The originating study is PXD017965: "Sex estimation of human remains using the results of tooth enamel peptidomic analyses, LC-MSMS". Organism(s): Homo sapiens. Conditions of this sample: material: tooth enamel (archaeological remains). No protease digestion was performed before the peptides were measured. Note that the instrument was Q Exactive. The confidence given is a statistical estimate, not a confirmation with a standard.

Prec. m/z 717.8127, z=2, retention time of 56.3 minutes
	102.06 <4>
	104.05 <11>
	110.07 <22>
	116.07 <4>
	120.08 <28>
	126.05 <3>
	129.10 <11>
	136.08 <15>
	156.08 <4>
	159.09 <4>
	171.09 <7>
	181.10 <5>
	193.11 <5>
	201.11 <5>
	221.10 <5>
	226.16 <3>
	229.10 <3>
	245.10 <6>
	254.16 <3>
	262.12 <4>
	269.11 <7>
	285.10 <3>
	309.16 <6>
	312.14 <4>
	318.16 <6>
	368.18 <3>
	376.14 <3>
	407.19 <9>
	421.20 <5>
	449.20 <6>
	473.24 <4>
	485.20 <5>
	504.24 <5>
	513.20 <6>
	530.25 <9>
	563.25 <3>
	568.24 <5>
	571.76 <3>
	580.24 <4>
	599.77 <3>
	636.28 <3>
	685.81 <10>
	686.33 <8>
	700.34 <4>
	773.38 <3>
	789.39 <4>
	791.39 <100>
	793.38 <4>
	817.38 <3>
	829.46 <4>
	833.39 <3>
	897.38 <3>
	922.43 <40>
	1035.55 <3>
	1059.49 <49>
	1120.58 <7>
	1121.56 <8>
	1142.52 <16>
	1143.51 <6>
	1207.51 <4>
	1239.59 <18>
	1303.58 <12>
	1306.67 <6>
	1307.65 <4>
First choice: MPM[+15.9949]HMPRMPGFS (likely, 70%) or M[+15.9949]PMHMPRMPGFS (unlikely, 30%)
The site of the modification is ambiguous.
Source protein: Enamelin (ENAM, Q9NRM1) | Observed mass: 1433.611 Da
Annotation (first sequence):
407.19	y4
791.39	y7
922.43	y8
1059.49	y9
530.25	y9(2+)
1303.58	y11
229.10	b2
376.14	b3
513.20	b4
897.38	b7
449.20	b7(2+)
563.25	b9(2+)
773.38	y7-18
1142.52	y10-64
312.14	b3-64
580.24	b5-64
833.39	b7-64
201.11	a2
485.20	a4
685.81	prec-64(2+)
245.10	internal-PM[+15.9949]
254.16	internal-PR
269.11	internal-HM
285.10	internal-M[+15.9949]H
104.05	immonium M
110.07	immonium H
120.08	immonium F